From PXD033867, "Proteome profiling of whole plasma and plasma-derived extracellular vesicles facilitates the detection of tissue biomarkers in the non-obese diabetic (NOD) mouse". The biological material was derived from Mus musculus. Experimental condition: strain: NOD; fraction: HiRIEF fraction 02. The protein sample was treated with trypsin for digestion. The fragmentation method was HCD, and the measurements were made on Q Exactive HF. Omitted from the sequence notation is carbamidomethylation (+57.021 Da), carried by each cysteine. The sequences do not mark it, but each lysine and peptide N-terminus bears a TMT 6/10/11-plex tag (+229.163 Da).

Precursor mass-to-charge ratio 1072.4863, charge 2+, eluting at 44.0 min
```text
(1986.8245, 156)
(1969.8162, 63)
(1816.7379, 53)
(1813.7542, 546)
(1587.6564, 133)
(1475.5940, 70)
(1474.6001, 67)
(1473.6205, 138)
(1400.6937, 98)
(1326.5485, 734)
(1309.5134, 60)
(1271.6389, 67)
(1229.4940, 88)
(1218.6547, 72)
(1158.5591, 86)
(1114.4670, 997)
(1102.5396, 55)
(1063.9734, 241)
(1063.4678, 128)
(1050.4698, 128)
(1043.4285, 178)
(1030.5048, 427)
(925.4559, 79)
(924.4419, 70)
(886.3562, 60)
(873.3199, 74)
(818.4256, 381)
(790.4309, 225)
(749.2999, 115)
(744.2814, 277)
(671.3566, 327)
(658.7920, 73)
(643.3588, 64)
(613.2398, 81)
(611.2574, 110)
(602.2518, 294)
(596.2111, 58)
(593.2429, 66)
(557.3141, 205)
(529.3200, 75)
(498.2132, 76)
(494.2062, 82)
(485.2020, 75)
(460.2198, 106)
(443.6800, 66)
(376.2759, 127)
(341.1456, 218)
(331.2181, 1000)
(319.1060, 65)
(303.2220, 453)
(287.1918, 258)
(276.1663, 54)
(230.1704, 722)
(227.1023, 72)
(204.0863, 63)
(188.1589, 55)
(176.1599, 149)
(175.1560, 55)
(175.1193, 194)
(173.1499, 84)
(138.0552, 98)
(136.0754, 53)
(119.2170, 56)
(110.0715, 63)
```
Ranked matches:
1. TPENFPDAGLEMN[+0.9840]YCR (prob. 98%)
Monoisotopic mass: 2142.9553 Da | Precursor error: +1.3 ppm | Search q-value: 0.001 | Protein match: Plasminogen (Plg, P20918) | Species: Mus musculus | Residues the ladder does not order: P2-E3, Y14-C15
Ions assigned: immonium Y at 136.0754 | y1 at 175.1193 | PE internal at 227.1023 | cleaved tag at 230.1704 | a1 at 303.2220 | b1 at 331.2181 | PEN internal at 341.1456 | y3 at 498.2132 | a3 at 529.3200 | b3 at 557.3141 | y4-NH3 at 596.2111 | y4 at 613.2398 | a4 at 643.3588 | b4 at 671.3566 | y5 at 744.2814 | a5 at 790.4309 | b5 at 818.4256 | y6 at 873.3199 | b7 at 1030.5048 | y8 at 1043.4285 | precursor-NH3(2+) at 1063.9734 | y9 at 1114.4670 | b9 at 1158.5591 | y10 at 1229.4940 | b10 at 1271.6389 | y11-NH3 at 1309.5134 | y11 at 1326.5485 | b11 at 1400.6937 | y12 at 1473.6205 | y13 at 1587.6564 | y15 at 1813.7542